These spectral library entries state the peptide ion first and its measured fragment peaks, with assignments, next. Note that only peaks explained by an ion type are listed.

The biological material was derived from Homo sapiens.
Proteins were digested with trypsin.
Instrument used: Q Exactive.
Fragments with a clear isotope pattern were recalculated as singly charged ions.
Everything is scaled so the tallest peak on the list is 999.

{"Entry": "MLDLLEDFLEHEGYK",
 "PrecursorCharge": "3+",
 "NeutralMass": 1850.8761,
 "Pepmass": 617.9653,
 "ms2": [[147.112,64,"y1+"],[199.179,62,"LL-CO internal"],[201.122,310,"LD-CO internal"],[215.138,57,"LE-CO internal"],[217.136,999,"a2+"],[227.174,27,"LL internal"],[229.117,386,"LD internal"],[243.134,94,"LE internal"],[245.076,29,"ED internal"],[245.131,194,"b2+"],[267.107,22,"EH internal"],[310.175,18,"y2+"],[317.152,15,"y5++"],[342.200,228,"LDL internal"],[358.160,113,"LED internal"],[360.157,261,"b3+"],[367.195,114,"y3+"],[376.183,15,"DFL internal"],[445.249,17,"a4+"],[471.243,29,"DLLE internal"],[473.241,29,"b4+"],[478.230,21,"y4-H2O+"],[496.238,121,"y4+"],[569.265,59,"y9++"],[616.271,13,"y5-NH3+"],[633.298,217,"y5+"],[738.362,17,"y12-NH3++"],[744.330,60,"y6-H2O+"],[762.338,271,"y6+"],[795.377,16,"y13-H2O++"],[851.919,18,"y14-H2O++"],[875.417,318,"y7+"],[1022.493,77,"y8+"],[1137.515,545,"y9+"],[1248.548,230,"y10-H2O+"],[1249.536,18,"y10-NH3+"],[1266.564,303,"y10+"],[1379.641,642,"y11+"],[1492.723,189,"y12+"],[1607.753,610,"y13+"],[1720.839,207,"y14+"]]}
Confidence in the match: very high

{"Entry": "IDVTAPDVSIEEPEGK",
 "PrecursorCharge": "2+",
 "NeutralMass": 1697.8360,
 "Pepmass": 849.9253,
 "ms2": [[173.091,22,"TA internal"],[187.107,25,"y2-NH3+"],[201.123,45,"a2+"],[204.133,29,"y2+"],[213.086,31,"PD internal"],[215.102,12,"DV internal"],[229.117,106,"b2+"],[312.154,40,"PDV internal"],[316.149,22,"y3-NH3+"],[328.185,39,"b3+"],[383.190,99,"APDV internal"],[387.186,57,"DVTA internal"],[411.221,82,"b4-H2O+"],[429.232,39,"b4+"],[430.227,178,"y4+"],[472.276,31,"a5+"],[482.261,36,"b5-H2O+"],[500.270,51,"b5+"],[541.262,30,"y5-H2O+"],[559.268,50,"y5+"],[635.814,20,"y12++"],[688.312,64,"y6+"],[801.398,21,"y7+"],[888.425,100,"y8+"],[987.499,33,"y9+"],[1102.528,32,"y10+"],[1199.573,999,"y11+"],[1270.604,95,"y12+"],[1371.655,155,"y13+"]]}
Confidence in the match: very high

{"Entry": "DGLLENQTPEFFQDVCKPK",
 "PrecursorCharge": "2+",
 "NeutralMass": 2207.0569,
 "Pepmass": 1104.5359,
 "ms2": [[147.112,19,"y1+"],[215.138,23,"LE-CO internal"],[243.108,41,"NQ internal"],[243.132,47,"LE internal"],[244.164,167,"y2+"],[258.144,37,"a3+"],[286.139,280,"b3+"],[372.259,41,"y3+"],[399.224,44,"b4+"],[475.266,26,"y4+"],[510.257,26,"b5-H2O+"],[528.268,30,"b5+"],[574.340,31,"y5+"],[642.315,30,"b6+"],[753.340,36,"b7-NH3+"],[770.361,30,"b7+"],[871.415,95,"b8+"],[1095.518,126,"parent-H2O++"],[1111.562,89,"y9+"],[1337.651,999,"y11+"],[1438.698,279,"y12+"],[1680.779,141,"y14+"],[1809.861,45,"y15+"]]}
Confidence in the match: very high